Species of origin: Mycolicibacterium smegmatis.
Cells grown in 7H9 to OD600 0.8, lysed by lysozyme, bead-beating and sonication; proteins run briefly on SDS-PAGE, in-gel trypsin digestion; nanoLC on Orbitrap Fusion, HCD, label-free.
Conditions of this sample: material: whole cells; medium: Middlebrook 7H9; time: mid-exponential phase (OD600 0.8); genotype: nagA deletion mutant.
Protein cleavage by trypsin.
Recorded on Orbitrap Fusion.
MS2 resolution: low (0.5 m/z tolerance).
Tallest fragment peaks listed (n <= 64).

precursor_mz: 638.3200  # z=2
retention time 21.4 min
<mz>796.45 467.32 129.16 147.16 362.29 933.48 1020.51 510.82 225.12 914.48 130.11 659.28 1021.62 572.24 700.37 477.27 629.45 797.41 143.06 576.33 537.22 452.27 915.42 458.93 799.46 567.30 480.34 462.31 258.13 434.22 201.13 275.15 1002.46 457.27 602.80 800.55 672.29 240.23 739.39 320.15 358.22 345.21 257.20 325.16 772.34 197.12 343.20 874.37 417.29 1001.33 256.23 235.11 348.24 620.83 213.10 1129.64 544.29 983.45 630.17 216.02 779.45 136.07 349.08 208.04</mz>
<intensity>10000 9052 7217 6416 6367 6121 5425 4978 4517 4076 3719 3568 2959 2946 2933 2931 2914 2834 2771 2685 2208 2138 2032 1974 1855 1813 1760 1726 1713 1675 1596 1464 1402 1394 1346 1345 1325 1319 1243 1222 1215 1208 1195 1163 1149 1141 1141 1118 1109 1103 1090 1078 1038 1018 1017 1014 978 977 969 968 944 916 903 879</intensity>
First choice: AAISHGYVDSQK - almost certain
Modified residues: none; Formula: C55H86N16O19; Theoretical neutral mass: 1274.6255 Da; Mass error: -0.1 ppm; Backbone bonds with an ion: 11 of 11; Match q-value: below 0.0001; Protein match: Proline rich secreted protein Mtc28 (mtc28, I7GGA5); Order taken from the database: none
Fragment annotation: 129.16 (y1-H2O), 136.07 (imm(Y)), 143.06 (b2), 147.16 (y1), 256.23 (b3), 257.20 (y2-H2O), 275.15 (y2), 325.16 (b4-H2O), 343.20 (b4), 345.21 (y3-NH3), 362.29 (y3), 452.27 (a5), 462.31 (b5-H2O), 467.32 (y8 2+), 477.27 (y4), 480.34 (b5), 510.82 (y9 2+), 537.22 (b6), 567.30 (y10 2+), 576.33 (y5), 602.80 (y11 2+), 629.45 (precursor-H2O 2+), 700.37 (b7), 739.39 (y6), 796.45 (y7), 797.41 (y7 iso1), 799.46 (b8), 914.48 (b9), 915.42 (b9 iso1), 933.48 (y8), 983.45 (b10-H2O), 1002.46 (y9-H2O), 1020.51 (y9), 1021.62 (y9 iso1), 1129.64 (b11)